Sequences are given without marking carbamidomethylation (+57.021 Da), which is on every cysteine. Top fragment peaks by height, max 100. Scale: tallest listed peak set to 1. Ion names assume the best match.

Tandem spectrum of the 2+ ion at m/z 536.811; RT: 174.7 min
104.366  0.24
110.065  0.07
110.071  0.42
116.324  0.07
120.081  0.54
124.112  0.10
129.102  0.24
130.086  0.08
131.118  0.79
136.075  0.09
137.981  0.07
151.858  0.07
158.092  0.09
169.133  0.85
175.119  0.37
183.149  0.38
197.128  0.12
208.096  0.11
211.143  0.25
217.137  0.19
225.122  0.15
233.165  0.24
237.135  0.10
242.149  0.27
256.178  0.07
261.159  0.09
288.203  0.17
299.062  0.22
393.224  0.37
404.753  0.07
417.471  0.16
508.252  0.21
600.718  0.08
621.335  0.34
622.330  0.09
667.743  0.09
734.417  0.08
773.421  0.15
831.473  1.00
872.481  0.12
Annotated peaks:
y1 +R: 175.119
y3 +AF: 393.224
y4 +D: 508.252
y5 +I: 621.335
y6 +L: 734.417
y7 +P: 831.473
b2 +LQ: 242.149
y1-NH3: 158.092
b2-NH3: 225.122
imm. F: 120.081
Putative IDs:
  LQPLIDAFR: 99%
Molecular formula: C50H81N13O13
Calculated monoisotopic mass: 1071.6077 Da
Cleavages seen: 6 of 8
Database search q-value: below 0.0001
Source protein: ATP phosphoribosyltransferase (hisG, Q7WDY5)
Organism: Bordetella bronchiseptica

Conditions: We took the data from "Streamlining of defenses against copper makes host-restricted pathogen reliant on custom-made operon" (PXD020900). organism=Bordetella bronchiseptica. Recorded for this sample: material: cells; medium: Stainer-Scholte medium. Proteolytic enzyme: trypsin. The mass spectrometer used for acquisition was Q Exactive.